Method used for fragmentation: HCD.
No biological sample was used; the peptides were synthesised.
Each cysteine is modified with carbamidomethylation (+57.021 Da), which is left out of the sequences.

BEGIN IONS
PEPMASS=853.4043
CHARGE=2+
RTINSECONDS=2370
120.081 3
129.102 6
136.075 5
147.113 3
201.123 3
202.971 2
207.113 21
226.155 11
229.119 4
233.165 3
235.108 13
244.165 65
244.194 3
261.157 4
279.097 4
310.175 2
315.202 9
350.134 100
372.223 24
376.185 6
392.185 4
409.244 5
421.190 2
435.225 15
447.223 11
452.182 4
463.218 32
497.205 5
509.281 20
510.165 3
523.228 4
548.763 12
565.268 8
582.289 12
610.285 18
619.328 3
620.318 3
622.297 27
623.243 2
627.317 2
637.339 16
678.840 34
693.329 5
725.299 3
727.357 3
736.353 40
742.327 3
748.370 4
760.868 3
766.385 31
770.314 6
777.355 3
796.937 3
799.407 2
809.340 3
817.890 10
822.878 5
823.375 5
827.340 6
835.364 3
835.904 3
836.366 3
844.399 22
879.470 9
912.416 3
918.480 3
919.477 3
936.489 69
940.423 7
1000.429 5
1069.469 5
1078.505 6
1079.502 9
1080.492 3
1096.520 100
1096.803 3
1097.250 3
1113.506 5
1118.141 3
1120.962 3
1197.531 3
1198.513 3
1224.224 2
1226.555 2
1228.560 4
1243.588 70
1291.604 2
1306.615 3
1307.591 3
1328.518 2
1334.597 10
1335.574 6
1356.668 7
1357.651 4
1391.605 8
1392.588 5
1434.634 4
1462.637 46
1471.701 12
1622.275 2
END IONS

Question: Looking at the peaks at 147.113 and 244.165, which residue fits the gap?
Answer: The peaks are 97.052 apart, matching proline (P) with residue mass 97.053.

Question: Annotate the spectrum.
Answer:
147.113 → y1 +K
244.165 → y2 +P
315.202 → y3 +A
372.223 → y4 +G
509.281 → y5 +H
637.339 → y6 +Q
766.385 → y7 +E
879.470 → y8 +L
936.489 → y9 +G
1096.520 → y10 +C
548.763 → y10²⁺
1243.588 → y11 +F
622.297 → y11²⁺
1356.668 → y12 +L
678.840 → y12²⁺
1471.701 → y13 +D
736.353 → y13²⁺
817.890 → y14²⁺ +Y
235.108 → b2 +AY
350.134 → b3 +D
463.218 → b4 +L
610.285 → b5 +F
770.314 → b6 +C
827.340 → b7 +G
940.423 → b8 +L
1069.469 → b9 +E
1197.531 → b10 +Q
1334.597 → b11 +H
1391.605 → b12 +G
1462.637 → b13 +A
129.102 → y1-H2O
226.155 → y2-H2O
620.318 → y6-NH3
748.370 → y7-H2O
918.480 → y9-H2O
1078.505 → y10-H2O
1079.502 → y10-NH3
1226.555 → y11-NH3
727.357 → y13-H2O²⁺
207.113 → a2
435.225 → a4
582.289 → a5
742.327 → a6
844.399 → parent-H2O²⁺
201.123 → internal-DL-CO
229.119 → internal-DL
233.165 → internal-LF-CO
261.157 → internal-LF
279.097 → internal-YD
376.185 → internal-DLF
421.190 → internal-LFC
120.081 → Imm-F
136.075 → Imm-Y

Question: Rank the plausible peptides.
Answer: {"AYDLFCGLEQHGAPK": "confident"}

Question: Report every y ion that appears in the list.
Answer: y1, y2, y3, y4, y5, y6, y7, y8, y9, y10, y11, y12, y13 and y14.

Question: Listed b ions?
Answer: b2, b3, b4, b5, b6, b7, b8, b9, b10, b11, b12 and b13.

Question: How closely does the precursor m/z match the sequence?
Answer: The m/z calculates to 853.4038, so the error is +0.6 ppm.